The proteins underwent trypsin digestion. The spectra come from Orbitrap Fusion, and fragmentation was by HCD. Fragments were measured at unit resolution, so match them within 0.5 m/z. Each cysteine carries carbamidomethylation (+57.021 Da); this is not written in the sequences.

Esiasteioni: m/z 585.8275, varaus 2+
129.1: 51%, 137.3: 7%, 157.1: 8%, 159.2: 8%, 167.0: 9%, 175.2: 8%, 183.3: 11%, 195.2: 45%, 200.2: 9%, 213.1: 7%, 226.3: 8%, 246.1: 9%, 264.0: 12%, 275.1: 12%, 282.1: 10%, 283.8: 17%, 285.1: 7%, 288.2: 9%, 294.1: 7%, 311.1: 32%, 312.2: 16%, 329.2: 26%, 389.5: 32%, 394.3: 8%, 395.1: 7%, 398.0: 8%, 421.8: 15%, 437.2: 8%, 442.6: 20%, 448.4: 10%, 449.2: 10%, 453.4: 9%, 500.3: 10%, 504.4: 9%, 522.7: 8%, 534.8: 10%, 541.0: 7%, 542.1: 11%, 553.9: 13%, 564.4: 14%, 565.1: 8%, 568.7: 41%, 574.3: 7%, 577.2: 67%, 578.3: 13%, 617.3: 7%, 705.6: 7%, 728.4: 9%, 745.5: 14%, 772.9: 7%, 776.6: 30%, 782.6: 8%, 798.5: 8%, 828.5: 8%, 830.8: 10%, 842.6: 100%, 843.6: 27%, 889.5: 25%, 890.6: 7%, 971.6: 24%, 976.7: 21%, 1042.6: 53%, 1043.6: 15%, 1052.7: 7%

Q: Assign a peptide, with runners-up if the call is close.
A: KAEPQLDTLR
P(correct): 99%
Alternatives: none in contention

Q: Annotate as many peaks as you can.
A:
175.2: y1
288.2: y2
389.5: y3
504.4: y4
617.3: y5
745.5: y6
842.6: y7
421.8: y7++
971.6: y8
1042.6: y9
200.2: b2
329.2: b3
782.6: b7
157.1: y1-H2O
728.4: y6-NH3
183.3: b2-NH3
311.1: b3-H2O
577.2: precursor-H2O++
843.6: y7 13C
1043.6: y9 13C